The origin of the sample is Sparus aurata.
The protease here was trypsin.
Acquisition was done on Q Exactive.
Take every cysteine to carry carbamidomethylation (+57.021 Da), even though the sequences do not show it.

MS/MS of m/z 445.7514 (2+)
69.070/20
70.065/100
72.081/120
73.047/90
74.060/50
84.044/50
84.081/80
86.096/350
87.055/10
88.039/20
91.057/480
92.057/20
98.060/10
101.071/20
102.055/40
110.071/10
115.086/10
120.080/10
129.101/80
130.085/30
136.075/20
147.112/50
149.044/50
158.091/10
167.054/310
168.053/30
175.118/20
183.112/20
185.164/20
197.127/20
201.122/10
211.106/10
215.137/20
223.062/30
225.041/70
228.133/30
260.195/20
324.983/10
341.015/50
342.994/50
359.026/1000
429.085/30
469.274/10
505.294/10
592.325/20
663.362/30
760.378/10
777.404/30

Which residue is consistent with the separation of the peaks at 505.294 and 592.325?
Subtraction gives 87.031, which matches the residue mass of serine (S) (87.032).

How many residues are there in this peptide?
Peptide length = 9 residues.

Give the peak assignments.
ion	m/z
y1	147.112
y2	260.195
y5	505.294
y6	592.325
y7	663.362
y8	777.404
b2	228.133
y1-18	129.101
y1-17	130.085
y8-17	760.378
b2-17	211.106
immonium K-17	84.081
immonium L/I	86.096
immonium N	87.055

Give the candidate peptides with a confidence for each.
INASASSLK 99%

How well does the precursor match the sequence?
The calculated value is m/z 445.7507, and the resulting error is +1.5 ppm.

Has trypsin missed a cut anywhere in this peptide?
The peptide contains none.

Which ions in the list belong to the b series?
b2.